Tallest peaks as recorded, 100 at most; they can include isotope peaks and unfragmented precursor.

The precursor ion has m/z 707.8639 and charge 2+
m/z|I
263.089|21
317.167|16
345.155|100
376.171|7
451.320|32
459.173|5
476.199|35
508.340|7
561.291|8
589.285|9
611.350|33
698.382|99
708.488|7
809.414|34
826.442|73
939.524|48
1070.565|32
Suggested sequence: NVMMIQSC[Carbamidomethyl]K[TMTpro]
ID confidence: confident
Modified residues: carbamidomethylation on C8 and a TMTpro tag on K9 | Chemical formula: C52[13C]7H104N14[15N]2O17S3 | Calculated monoisotopic mass: 1413.7103 Da | Precursor mass error: +2.1 ppm | Matched intensity: 98% | Order taken from the database: N1-M3
Ion assignments: 345.155 = b(3) | 698.382 = y(3) | 826.442 = y(4) | 939.524 = y(5) | 476.199 = b(4) | 809.414 = y(4)-NH3 | 611.350 = y(2) | 451.320 = y(1) | 1070.565 = y(6) | 263.089 = internal MM | 317.167 = a(3) | 589.285 = b(5) | 561.291 = a(5) | 376.171 = internal MMI | 459.173 = b(4)-NH3

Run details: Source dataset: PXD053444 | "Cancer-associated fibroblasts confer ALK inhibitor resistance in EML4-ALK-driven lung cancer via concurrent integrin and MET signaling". Derived from Homo sapiens. The study asks how cancer-associated fibroblasts make EML4-ALK-driven non-small cell lung cancer cells resistant to ALK kinase inhibitors. Cell-type-specific labelling with amino acid precursors (CTAP) was combined with TMTpro 16-plex expression proteomics to compare cancer cells in monoculture and in coculture with fibroblasts, treated with vehicle (DMSO) or an ALK inhibitor, with 4 replicates each. All runs here are high-pH fractions of one multiplexed pool. Sample conditions: run type: fraction series; extract: whole proteome (no phospho-enrichment); tmt channels: vehicle (DMSO) or ALK inhibitor (AL1), monoculture or coculture with fibroblasts, 4 replicates each; fraction: 14. Digested with trypsin. These spectra were measured on Q Exactive.